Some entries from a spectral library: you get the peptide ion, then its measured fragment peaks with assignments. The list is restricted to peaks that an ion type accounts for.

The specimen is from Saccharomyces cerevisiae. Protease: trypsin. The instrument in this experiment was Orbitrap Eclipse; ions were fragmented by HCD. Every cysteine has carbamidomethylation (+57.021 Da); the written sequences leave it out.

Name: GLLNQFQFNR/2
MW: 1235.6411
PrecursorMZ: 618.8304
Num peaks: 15
120.081 999 Imm-F
143.118 370 a2
171.113 181 b2
175.120 582 y1
256.203 132 a3
284.198 208 b3
289.163 172 y2
436.232 279 y3
564.290 339 y4
711.360 709 y5
822.393 121 y6-NH3
839.418 470 y6
936.437 149 y7-NH3
953.461 746 y7
1066.546 293 y8
Est. probability: 0.99

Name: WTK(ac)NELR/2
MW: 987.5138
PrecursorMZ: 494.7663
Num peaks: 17
126.092 438 Imm-K(ac)-NH3
158.093 67 y1-NH3
159.092 848 Imm-W
175.120 422 y1
260.140 62 a2
288.136 58 b2
288.204 300 y2
417.247 93 y3
441.215 48 b3-NH3
486.249 133 p-NH3²⁺
514.263 56 y4-NH3
531.290 434 y4
572.284 223 b4
701.327 108 b5
701.395 704 y5
784.432 59 y6-H2O
802.443 999 y6
Est. probability: 0.99